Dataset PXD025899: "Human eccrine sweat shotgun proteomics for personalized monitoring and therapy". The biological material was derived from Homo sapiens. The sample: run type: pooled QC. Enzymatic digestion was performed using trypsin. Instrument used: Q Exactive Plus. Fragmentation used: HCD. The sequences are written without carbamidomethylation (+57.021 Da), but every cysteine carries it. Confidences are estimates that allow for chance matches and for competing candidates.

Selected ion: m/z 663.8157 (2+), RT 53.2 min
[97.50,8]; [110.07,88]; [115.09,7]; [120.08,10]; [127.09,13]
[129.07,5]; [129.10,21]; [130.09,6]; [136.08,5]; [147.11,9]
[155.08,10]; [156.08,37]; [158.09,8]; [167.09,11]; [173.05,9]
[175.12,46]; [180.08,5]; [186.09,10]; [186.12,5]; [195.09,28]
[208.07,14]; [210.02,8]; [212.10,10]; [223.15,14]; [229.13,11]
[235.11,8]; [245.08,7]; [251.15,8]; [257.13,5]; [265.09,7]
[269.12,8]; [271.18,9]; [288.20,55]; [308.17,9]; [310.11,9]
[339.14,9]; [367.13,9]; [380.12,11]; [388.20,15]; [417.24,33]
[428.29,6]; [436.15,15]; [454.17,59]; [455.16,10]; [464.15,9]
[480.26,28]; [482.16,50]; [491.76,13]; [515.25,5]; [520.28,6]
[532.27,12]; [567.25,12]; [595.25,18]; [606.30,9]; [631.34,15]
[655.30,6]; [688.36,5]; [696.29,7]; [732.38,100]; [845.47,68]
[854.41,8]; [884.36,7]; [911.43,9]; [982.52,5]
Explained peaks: imm. H at 110.07, y1-NH3 at 158.09, internal GH-CO at 167.09, b2 at 173.05, y1 at 175.12, internal GH at 195.09, internal HI-CO at 223.15, internal DE at 245.08, internal HI at 251.15, y2-NH3 at 271.18, y2 at 288.20, internal GHI at 308.17, internal DGH at 310.11, internal GDGH at 367.13, y3 at 417.24, a5 at 454.17, b5-H2O at 464.15, b5 at 482.16, y8^2 at 491.76, y4-NH3 at 515.25, y9^2 at 520.28, y4 at 532.27, a6 at 567.25, b6 at 595.25, y11^2 at 606.30, y5 at 631.34, p-NH3^2 at 655.30, b7 at 696.29, y6 at 732.38, y7 at 845.47, y8 at 982.52
Ranking:
- DGDGHITVDELR (secure)
Chemical formula: C54H87N17O22 | Monoisotopic mass: 1325.6212 Da | Precursor mass error: -3.2 ppm | Backbone bonds with an ion: 11 of 11 | Protein: Calmodulin-like protein 5 (CALML5, Q9NZT1) | Location: 93-104 | Precursor neutral mass: 1325.617 Da